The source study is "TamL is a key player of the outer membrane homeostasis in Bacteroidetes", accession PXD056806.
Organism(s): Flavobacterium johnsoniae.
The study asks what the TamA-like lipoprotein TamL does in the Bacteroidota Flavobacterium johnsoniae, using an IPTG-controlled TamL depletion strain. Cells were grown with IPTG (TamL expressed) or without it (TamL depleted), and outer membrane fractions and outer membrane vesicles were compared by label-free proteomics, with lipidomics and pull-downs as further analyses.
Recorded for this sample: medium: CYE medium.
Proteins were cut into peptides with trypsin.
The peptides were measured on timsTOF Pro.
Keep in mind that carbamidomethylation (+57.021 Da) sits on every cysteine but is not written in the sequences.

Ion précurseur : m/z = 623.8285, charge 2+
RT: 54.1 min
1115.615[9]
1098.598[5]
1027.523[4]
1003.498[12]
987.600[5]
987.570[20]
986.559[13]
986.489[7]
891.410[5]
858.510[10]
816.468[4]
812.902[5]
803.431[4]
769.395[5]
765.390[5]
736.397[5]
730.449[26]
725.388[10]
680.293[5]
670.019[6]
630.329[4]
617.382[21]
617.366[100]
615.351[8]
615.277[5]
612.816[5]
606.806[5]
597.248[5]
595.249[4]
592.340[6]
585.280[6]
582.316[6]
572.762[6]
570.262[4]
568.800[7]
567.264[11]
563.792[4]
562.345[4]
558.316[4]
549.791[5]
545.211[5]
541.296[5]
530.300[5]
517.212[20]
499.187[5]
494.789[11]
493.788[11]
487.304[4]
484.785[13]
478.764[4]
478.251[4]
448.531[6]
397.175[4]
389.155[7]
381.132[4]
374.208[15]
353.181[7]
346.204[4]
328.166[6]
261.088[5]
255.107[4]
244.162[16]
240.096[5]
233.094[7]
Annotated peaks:
233.094 a2
244.162 y2
261.088 b2
374.208 internal IPY
389.155 b3
493.788 y8++
499.187 b4-H2O
517.212 b4
549.791 y9-NH3++
558.316 y9++
617.366 y5
730.449 y6
858.510 y7
986.559 y8
1003.498 b8
1098.598 y9-NH3
1115.615 y9
Possible sequences:
1. MEQQIPYIPK (confidence 99%)
Modified residues: none | Chemical formula: C57H91N13O16S | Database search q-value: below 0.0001 | Protein match: Fused isobutyryl-CoA mutase (icmF, A0A1J7CIH4) | Observed mass: 1245.642 Da